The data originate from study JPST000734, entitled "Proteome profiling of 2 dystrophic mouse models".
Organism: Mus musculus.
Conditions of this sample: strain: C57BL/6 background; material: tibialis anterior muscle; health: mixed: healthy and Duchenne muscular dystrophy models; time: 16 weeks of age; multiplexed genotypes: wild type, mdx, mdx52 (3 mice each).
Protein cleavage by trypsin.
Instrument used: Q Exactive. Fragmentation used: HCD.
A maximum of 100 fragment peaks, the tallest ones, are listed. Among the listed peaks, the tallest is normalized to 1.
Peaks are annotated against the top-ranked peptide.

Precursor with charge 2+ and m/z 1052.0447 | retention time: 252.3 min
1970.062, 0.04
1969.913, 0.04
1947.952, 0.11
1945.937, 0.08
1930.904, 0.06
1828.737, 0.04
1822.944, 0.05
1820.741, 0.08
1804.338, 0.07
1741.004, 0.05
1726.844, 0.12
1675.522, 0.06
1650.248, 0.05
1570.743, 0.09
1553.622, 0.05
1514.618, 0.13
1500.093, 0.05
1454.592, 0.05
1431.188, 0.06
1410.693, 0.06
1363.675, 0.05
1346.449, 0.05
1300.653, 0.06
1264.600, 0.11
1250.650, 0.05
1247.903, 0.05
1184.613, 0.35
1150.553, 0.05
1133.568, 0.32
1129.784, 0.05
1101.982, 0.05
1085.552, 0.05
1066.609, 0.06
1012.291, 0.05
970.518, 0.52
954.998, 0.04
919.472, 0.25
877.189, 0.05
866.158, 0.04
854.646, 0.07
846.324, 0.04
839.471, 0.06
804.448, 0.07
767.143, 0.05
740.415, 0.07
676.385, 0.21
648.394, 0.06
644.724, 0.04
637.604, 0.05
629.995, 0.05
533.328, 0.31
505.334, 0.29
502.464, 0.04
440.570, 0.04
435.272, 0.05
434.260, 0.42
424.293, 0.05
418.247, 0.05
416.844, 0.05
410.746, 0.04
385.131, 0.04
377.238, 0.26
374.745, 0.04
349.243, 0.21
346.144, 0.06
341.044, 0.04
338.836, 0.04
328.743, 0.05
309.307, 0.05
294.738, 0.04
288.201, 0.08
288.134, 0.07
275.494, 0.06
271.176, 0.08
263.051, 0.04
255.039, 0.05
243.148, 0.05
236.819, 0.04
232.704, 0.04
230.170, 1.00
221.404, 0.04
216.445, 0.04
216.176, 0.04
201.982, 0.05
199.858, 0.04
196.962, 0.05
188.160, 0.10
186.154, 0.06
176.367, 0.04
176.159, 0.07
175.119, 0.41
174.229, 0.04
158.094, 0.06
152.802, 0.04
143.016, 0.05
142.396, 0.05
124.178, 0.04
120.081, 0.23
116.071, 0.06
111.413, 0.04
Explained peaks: y1 175.119 | y2 288.201 | y3 435.272 | y6 740.415 | y7 839.471 | y8 970.518 | y9 1085.552 | y10 1184.613 | y13 1570.743 | y15 1726.844 | b1 377.238 | b2 434.260 | b3 533.328 | b4 676.385 | b5 804.448 | b6 919.472 | b8 1133.568 | b9 1264.600 | b10 1363.675 | y1-NH3 158.094 | y2-NH3 271.176 | y3-NH3 418.247 | a1 349.243 | a3 505.334 | a4 648.394 | int(VDM) 346.144 | immonium F 120.081 | intact tag 230.170
Potential peptides:
- (+229.16)-FGVE(+14.02)QDVDMVFASFIR (prob. 90%)
Mods: a TMT 6/10/11-plex tag on the N-terminus and methylation on E4 | Precursor error: +1.9 ppm | Bond coverage: 13 of 15 | From protein: Pyruvate kinase PKM (Pkm, P52480) | Residues: 231-246 | Taxon: Mus musculus | Neutral mass: 2102.075 Da